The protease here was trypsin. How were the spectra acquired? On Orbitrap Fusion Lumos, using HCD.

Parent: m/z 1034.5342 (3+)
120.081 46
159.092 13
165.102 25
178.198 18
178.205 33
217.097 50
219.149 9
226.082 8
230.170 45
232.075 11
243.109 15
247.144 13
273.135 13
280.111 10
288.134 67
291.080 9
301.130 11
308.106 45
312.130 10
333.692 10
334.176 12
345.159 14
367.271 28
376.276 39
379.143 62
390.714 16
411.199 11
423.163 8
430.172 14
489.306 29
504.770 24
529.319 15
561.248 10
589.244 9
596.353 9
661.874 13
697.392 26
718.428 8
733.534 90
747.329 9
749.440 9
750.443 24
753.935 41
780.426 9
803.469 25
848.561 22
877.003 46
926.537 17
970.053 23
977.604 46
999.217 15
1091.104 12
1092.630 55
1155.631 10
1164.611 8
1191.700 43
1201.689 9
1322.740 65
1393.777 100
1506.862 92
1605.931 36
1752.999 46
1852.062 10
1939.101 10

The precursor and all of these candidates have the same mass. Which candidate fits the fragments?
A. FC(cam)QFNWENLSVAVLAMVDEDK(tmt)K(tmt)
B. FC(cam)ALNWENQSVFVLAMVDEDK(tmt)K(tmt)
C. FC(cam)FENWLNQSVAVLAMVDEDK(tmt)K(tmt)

B, namely FC(cam)ALNWENQSVFVLAMVDEDK(tmt)K(tmt). Looking at matched b and y ions, we get 18 for A, 27 for B and 18 for C.

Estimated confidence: 0.99
Peak labels: 120.081 imm(F) | 159.092 imm(W) | 219.149 int. VF-CO | 230.170 cleaved tag | 232.075 int. C(cam)A | 243.109 int. NQ | 247.144 int. VF | 273.135 int. NW-CO | 280.111 a2 | 301.130 int. NW | 308.106 b2 | 334.176 int. SVF | 345.159 int. C(cam)AL | 367.271 y2 2+ | 376.276 y1 | 379.143 b3 | 430.172 int. NWE | 489.306 y4 2+ | 589.244 b5-NH3 | 596.353 y6 2+ | 661.874 y7 2+ | 697.392 y8 2+ | 733.534 y2 | 753.935 y9 2+ | 803.469 y10 2+ | 848.561 y3 | 877.003 y11 2+ | 926.537 y12 2+ | 970.053 y13 2+ | 977.604 y4 | 1091.104 y15 2+ | 1092.630 y5 | 1155.631 y16 2+ | 1191.700 y6 | 1322.740 y7 | 1393.777 y8 | 1506.862 y9 | 1605.931 y10 | 1752.999 y11 | 1852.062 y12 | 1939.101 y13